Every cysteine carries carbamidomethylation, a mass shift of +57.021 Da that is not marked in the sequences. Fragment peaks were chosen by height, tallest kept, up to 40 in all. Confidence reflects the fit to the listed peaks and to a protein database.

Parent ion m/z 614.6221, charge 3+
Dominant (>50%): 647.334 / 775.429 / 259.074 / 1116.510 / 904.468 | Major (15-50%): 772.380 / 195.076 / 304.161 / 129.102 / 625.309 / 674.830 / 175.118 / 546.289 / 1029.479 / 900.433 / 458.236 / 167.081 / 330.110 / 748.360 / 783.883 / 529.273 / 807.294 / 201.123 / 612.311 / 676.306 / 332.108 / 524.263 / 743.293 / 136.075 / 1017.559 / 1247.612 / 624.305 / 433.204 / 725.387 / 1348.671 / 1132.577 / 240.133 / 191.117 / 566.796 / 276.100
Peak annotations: y1 = 175.118, y2 = 304.161, y3 = 433.204, y4 = 546.289, y5 = 647.334, y6 = 775.429, y7 = 904.468, y8 = 1017.559, y9 = 1132.577, y9^2 = 566.796, y10 = 1247.612, y10^2 = 624.305, y11 = 1348.671, y11^2 = 674.830, y12^2 = 748.360, y13^2 = 783.883, b2 = 276.100, b2-NH3 = 259.074, b3-NH3 = 330.110, b7-H2O = 807.294, internal TDD = 332.108
Call: QM[+15.9949]AFTDDLEKTIEER
Confidence in the match: very strong
Close rivals: none
Modifications: oxidation on M2 | Molecular formula: C77H124N20O30S | Calculated monoisotopic mass: 1840.8513 Da | Precursor mass error: -3.7 ppm | Backbone bonds with an ion: 13 of 14 | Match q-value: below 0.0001 | Protein: Eukaryotic translation initiation factor 5 (MEDL_11671, A0A8S3QMP5) | Location: 239-253 | Order not shown by the fragments: Q1-M2

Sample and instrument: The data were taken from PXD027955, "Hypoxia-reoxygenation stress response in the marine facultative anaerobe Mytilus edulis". This sample is of Mytilus edulis origin. Experimental condition: material: digestive gland mitochondria; extract: phosphoprotein enrichment; treatment: normoxic control. Proteins were digested with trypsin. The peptides were measured on Q Exactive.